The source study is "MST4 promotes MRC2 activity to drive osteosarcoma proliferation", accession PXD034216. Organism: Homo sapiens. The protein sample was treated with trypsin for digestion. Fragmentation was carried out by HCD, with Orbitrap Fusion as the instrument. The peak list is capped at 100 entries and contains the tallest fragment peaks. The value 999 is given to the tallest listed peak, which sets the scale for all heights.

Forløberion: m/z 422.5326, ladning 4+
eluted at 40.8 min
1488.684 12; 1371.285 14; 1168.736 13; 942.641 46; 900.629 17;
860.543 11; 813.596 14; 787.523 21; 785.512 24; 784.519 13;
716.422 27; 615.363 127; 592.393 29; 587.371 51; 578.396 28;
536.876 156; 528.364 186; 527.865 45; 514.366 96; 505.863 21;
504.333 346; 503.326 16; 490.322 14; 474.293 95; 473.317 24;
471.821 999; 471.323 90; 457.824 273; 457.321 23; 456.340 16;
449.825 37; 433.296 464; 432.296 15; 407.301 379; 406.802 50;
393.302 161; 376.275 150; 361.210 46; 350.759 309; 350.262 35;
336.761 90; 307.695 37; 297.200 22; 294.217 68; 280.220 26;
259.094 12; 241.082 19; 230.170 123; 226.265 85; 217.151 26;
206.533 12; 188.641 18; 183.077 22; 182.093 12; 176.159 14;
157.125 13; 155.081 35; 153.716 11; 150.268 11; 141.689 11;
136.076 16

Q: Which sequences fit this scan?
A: (+229.16)-K(+229.16)LIELQAGK(+229.16) - secure, 99%

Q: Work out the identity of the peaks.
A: 188.641 y1++ | 217.151 y2++ | 230.170 whole tag | 294.217 b1++ | 350.759 b2++ | 376.275 y1 | 407.301 b3++ | 433.296 y2 | 471.821 b4++ | 504.333 y3 | 528.364 b5++ | 592.393 b6++ | 615.363 y4-NH3 | 813.596 b3 | 942.641 b4